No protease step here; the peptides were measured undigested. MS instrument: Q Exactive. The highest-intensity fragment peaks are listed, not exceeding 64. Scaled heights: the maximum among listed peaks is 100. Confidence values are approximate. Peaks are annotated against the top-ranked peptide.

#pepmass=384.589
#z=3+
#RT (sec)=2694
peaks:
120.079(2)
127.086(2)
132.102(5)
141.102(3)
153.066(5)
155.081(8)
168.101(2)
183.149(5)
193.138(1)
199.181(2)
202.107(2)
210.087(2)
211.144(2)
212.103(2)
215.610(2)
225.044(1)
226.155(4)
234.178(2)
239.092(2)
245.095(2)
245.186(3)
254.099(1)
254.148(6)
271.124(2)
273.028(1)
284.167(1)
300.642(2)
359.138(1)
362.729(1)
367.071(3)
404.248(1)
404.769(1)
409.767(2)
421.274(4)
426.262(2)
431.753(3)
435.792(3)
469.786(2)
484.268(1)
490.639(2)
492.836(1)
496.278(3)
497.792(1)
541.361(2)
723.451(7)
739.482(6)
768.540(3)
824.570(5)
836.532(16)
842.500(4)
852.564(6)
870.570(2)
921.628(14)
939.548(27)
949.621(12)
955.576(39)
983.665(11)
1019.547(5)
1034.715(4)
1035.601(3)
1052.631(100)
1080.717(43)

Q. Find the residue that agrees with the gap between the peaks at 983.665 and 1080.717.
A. For a gap of 97.052, the match is proline (P), with residue mass 97.053.

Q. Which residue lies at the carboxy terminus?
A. Leucine or isoleucine (L/I)

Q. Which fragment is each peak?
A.
132.102	y1
245.186	y2
870.570	y7
435.792	y7^2+
983.665	y8
1080.717	y9
284.167	b5^2+
852.564	y7-H2O
141.102	a2

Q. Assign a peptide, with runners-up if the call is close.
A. APIERVKLLL, probability 99%

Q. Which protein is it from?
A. ADP/ATP translocase 1 (SLC25A4, P12235), residues 27 to 36 (not unique: other genes encoding it, 3).

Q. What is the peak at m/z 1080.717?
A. m/z 1080.717, ion y9, the last 9 residues (PIERVKLLL), charge 1+.